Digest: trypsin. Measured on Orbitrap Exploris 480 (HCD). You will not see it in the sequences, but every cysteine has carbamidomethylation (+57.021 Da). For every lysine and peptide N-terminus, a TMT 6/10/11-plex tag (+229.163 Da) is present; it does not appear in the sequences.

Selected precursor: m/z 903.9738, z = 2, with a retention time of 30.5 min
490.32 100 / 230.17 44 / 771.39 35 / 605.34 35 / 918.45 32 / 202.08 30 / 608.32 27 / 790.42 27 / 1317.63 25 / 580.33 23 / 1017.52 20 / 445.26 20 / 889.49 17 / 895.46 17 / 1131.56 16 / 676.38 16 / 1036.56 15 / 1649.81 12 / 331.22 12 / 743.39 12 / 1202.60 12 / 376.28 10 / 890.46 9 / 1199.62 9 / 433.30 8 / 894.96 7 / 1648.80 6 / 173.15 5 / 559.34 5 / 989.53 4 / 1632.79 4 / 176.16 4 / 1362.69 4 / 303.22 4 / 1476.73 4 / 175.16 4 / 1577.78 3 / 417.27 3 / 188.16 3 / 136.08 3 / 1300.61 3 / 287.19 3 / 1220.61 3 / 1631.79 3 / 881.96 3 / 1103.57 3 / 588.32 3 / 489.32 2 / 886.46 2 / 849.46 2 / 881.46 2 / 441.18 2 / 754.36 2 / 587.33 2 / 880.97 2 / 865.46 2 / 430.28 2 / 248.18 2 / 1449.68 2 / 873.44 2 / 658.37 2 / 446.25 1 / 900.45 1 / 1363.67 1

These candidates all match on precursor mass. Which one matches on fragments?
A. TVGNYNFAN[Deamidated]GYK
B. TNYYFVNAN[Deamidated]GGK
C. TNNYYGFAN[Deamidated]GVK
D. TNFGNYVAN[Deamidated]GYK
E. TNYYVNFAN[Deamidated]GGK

B.

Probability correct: 99%
Annotation: 136.08 (imm(Y)); 230.17 (tag ion); 303.22 (a(1)); 331.22 (b(1)); 376.28 (y(1)); 417.27 (a(2)); 433.30 (y(2)); 441.18 (NYY internal); 445.26 (b(2)); 490.32 (y(3)); 580.33 (a(3)); 587.33 (y(4)-H2O); 588.32 (y(4)-NH3); 605.34 (y(4)); 608.32 (b(3)); 676.38 (y(5)); 743.39 (a(4)); 754.36 (b(4)-NH3); 771.39 (b(4)); 790.42 (y(6)); 889.49 (y(7)); 890.46 (a(5)); 894.96 (prec-H2O++); 895.46 (prec-NH3++); 918.45 (b(5)); 989.53 (a(6)); 1017.52 (b(6)); 1036.56 (y(8)); 1103.57 (a(7)); 1131.56 (b(7)); 1199.62 (y(9)); 1202.60 (b(8)); 1300.61 (b(9)-NH3); 1317.63 (b(9)); 1362.69 (y(10)); 1476.73 (y(11))